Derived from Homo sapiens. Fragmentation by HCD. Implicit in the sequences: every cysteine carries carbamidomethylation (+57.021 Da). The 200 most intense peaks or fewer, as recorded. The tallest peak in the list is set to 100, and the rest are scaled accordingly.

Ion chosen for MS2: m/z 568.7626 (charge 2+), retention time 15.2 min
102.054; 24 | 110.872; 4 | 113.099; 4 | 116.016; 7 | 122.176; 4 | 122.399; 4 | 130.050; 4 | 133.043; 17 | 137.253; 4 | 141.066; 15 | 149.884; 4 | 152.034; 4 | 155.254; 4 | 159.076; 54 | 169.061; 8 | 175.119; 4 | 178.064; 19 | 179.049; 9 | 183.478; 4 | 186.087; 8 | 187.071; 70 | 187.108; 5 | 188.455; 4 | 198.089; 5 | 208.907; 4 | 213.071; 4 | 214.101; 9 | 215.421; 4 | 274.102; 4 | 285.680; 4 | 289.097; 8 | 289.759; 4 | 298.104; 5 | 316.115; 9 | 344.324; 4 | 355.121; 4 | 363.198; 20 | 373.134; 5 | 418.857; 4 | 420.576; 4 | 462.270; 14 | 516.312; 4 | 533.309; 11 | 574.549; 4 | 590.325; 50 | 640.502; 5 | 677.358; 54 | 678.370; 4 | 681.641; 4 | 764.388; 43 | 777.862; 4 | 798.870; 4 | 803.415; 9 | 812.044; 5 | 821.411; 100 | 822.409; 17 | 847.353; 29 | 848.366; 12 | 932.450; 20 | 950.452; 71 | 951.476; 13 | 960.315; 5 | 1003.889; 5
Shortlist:
* GQ[Deamidated]EGSSGAVSTR: 99%
Modifications: deamidation on Q2; Theoretical neutral mass: 1135.5105 Da; Precursor error: +0.1 ppm; Bonds covered: 9 of 11
Matched peaks: immonium E 102.05 | a2+ 159.08 | b2-H2O+ 169.06 | y1+ 175.12 | b2+ 187.07 | internal VS 187.11 | internal EGS 274.10 | b3-H2O+ 298.10 | b3+ 316.12 | b4-H2O+ 355.12 | y3+ 363.20 | b4+ 373.13 | y4+ 462.27 | y5+ 533.31 | y6+ 590.33 | y7+ 677.36 | y8+ 764.39 | y9+ 821.41 | y9+ iso1 822.41 | y10-H2O+ 932.45 | y10+ 950.45